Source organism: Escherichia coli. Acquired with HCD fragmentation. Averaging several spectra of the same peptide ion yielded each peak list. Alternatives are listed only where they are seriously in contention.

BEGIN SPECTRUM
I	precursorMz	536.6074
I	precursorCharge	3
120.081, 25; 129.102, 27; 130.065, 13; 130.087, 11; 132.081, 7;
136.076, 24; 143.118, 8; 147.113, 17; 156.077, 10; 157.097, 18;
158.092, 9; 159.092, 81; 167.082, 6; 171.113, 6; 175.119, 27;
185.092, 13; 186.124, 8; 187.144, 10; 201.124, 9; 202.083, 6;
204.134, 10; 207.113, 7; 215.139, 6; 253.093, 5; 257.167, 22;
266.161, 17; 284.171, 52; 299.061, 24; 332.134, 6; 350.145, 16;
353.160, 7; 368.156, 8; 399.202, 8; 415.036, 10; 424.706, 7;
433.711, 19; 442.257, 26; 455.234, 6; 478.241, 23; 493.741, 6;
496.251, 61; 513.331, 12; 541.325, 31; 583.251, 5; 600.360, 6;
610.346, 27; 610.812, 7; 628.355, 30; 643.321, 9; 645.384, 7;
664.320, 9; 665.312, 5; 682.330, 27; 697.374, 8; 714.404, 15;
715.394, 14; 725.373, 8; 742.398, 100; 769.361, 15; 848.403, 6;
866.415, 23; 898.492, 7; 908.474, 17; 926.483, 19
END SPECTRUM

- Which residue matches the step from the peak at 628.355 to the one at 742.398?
  The match is asparagine (N): gap 114.043, residue mass 114.043.

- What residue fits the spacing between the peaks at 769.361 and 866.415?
  Delta = 97.054; match: proline (P) (residue mass 97.053).

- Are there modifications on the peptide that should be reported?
  Yes, the peptide carries deamidation on N11.

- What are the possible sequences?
  RVWVSNPSWPN[+0.9840]HK (prob. 99%)

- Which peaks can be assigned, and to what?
  147.113 y1, 284.171 y2, 399.202 y3, 496.251 y4, 682.330 y5, 769.361 y6, 866.415 y7, 433.711 y7^2+, 442.257 b3, 541.325 b4, 628.355 b5, 742.398 b6, 926.483 b8, 129.102 y1-H2O, 130.087 y1-NH3, 266.161 y2-H2O, 478.241 y4-H2O, 848.403 y7-H2O, 424.706 y7-H2O^2+, 610.346 b5-H2O, 725.373 b6-NH3, 908.474 b8-H2O, 455.234 b8-NH3^2+, 513.331 a4, 600.360 a5, 714.404 a6, 898.492 a8, 157.097 internal PS-CO, 167.082 internal PS-H2O, 185.092 internal PS, 202.083 internal SN, 253.093 internal N[+0.9840]H, 350.145 internal PN[+0.9840]H, 583.251 internal PSWPN[+0.9840], 159.092 immonium W

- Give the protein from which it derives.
  Aspartate aminotransferase (aspC, P00509), residues 122 to 134.

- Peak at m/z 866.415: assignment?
  The peak at m/z 866.415 is y7: the last 7 residues (PSWPNHK), charge 1+.

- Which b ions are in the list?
  b3, b4, b5, b6 and b8.

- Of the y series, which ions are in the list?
  y1, y2, y3, y4, y5, y6 and y7.